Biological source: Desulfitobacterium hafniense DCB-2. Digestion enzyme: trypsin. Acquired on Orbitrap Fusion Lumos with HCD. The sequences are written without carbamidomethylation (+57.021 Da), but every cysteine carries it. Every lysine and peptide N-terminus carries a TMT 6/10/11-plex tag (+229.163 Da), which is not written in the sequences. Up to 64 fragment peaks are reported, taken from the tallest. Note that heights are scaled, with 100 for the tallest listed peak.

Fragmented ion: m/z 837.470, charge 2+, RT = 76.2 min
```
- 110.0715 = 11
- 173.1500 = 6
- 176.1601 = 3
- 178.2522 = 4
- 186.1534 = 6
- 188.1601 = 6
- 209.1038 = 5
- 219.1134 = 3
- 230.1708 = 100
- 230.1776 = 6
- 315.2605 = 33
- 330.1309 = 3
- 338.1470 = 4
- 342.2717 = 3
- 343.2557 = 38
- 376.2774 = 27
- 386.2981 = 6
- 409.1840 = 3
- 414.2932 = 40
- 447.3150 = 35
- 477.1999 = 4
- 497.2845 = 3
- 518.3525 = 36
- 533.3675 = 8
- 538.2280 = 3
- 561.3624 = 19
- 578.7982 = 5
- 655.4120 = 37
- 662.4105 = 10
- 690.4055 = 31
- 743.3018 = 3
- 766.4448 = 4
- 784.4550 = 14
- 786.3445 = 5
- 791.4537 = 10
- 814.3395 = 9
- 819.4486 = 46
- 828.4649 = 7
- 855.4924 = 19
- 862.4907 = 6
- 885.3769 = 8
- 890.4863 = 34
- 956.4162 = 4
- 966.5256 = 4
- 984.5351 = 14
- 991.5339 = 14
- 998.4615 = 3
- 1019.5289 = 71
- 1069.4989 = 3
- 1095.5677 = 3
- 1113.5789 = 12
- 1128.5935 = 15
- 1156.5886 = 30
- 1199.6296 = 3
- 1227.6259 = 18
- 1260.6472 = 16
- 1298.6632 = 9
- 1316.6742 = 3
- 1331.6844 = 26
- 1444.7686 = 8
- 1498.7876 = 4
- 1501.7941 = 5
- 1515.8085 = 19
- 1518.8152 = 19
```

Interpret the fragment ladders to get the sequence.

Precursor m/z 837.470 at 2+ works out to 1672.925 Da neutral mass.

From the C-terminus, the y series, with water plus one proton (19.018) as its origin:
y1 376.2774: +357.2596 = K(+229.16)
y2 447.3150: +71.0376 = A
y3 518.3525: +71.0375 = A
y4 655.4120: +137.0595 = H
y5 784.4550: +129.0430 = E
y6 855.4924: +71.0374 = A
y7 984.5351: +129.0427 = E
y8 1113.5789: +129.0438 = E
y9 1260.6472: +147.0683 = F
y10 1331.6844: +71.0372 = A
Beyond the last y ion, up to the whole peptide (MH+): 342.25 = L/I with the terminal +229.16

b ions: N-terminus first, starting mass one proton (1.007):
b1 343.2557: +342.2484 = L/I with the terminal +229.16
b2 414.2932: +71.0375 = A
b3 561.3624: +147.0692 = F
b4 690.4055: +129.0431 = E
b5 819.4486: +129.0431 = E
b6 890.4863: +71.0377 = A
b7 1019.5289: +129.0426 = E
b8 1156.5886: +137.0597 = H
b9 1227.6259: +71.0373 = A
b10 1298.6632: +71.0373 = A
What is left from the last b ion to MH+ less water: 357.26 = K(+229.16)

Peptide match IAFEEAEHAAK; calc. mass 1672.919 Da. These steps cannot tell L from I.

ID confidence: very high
Fragment annotation: 376.2774 [y(1)+], 447.3150 [y(2)+], 518.3525 [y(3)+], 655.4120 [y(4)+], 784.4550 [y(5)+], 855.4924 [y(6)+], 984.5351 [y(7)+], 1113.5789 [y(8)+], 1260.6472 [y(9)+], 1331.6844 [y(10)+], 343.2557 [b(1)+], 414.2932 [b(2)+], 561.3624 [b(3)+], 690.4055 [b(4)+], 819.4486 [b(5)+], 890.4863 [b(6)+], 1019.5289 [b(7)+], 1156.5886 [b(8)+], 578.7982 [b(8)++], 1227.6259 [b(9)+], 1298.6632 [b(10)+], 766.4448 [y(5)-H2O+], 966.5256 [y(7)-H2O+], 1095.5677 [y(8)-H2O+], 315.2605 [a(1)+], 386.2981 [a(2)+], 533.3675 [a(3)+], 662.4105 [a(4)+], 791.4537 [a(5)+], 862.4907 [a(6)+], 991.5339 [a(7)+], 1128.5935 [a(8)+], 1199.6296 [a(9)+], 828.4649 [precursor-H2O++], 209.1038 [int(HA)], 219.1134 [int(AF)], 330.1309 [int(EEA)], 338.1470 [int(AEH)], 409.1840 [int(AEHA)], 477.1999 [int(AFEE)], 110.0715 [immonium H], 230.1708 [intact tag]